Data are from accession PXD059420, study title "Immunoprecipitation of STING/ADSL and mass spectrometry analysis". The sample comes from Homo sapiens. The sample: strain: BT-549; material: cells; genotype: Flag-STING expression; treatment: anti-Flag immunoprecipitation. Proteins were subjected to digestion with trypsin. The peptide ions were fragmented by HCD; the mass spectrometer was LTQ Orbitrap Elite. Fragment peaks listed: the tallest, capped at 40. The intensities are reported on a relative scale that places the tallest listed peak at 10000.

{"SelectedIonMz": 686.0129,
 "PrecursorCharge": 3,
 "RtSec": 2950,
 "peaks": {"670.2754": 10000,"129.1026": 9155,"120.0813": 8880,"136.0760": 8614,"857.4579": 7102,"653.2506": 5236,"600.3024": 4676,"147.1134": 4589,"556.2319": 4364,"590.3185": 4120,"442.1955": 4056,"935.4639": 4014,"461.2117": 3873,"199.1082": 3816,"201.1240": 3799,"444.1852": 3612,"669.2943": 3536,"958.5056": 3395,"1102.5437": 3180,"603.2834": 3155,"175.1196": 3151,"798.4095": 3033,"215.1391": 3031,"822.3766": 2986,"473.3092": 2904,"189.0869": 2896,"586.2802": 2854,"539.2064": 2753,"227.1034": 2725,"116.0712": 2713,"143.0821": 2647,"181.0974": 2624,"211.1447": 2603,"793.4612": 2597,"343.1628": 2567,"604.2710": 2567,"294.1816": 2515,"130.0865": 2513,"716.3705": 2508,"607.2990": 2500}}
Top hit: DRVYSNSIYELLENGQR (strong)
Mods: none | Precursor mass error: +7.2 ppm | Bond coverage: 6 of 16 | Protein: Stimulator of interferon genes protein (STING1, Q86WV6) | Protein's organism: Homo sapiens | Order taken from the database: D1-S7, E10-L11, E13-Q16
Peaks accounted for: 175.1196 (y1) | 603.2834 (y5) | 716.3705 (y6) | 958.5056 (y8) | 822.3766 (b7) | 935.4639 (b8) | 604.2710 (b5-NH3) | 136.0760 (Y immonium)